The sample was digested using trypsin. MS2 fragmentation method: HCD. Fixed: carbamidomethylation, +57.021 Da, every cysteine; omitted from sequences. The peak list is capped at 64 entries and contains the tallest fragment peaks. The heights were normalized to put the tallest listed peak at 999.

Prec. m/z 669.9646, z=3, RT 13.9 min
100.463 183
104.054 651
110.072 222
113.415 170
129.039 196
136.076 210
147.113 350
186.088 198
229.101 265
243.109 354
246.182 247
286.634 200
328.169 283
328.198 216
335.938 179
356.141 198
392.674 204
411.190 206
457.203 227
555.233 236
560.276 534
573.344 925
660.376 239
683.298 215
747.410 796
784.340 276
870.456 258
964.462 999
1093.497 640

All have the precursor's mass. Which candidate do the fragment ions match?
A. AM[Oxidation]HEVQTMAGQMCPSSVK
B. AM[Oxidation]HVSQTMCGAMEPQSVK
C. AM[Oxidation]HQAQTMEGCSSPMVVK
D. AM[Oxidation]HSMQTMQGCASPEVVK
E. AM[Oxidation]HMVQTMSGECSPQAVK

Choice C (AM[Oxidation]HQAQTMEGCSSPMVVK). Matched b and y ion counts: 3 for A, 3 for B, 12 for C, 3 for D and 3 for E.

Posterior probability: 99%
Fragment ions: 964.462 y9 | 573.344 y5 | 747.410 y7 | 104.054 M immonium | 1093.497 y10 | 147.113 y1 | 328.169 internal-PMV | 784.340 b7 | 229.101 internal-PM | 246.182 y2 | 660.376 y6 | 555.233 b5 | 110.072 H immonium | 683.298 b6 | 392.674 b7++ | 356.141 b3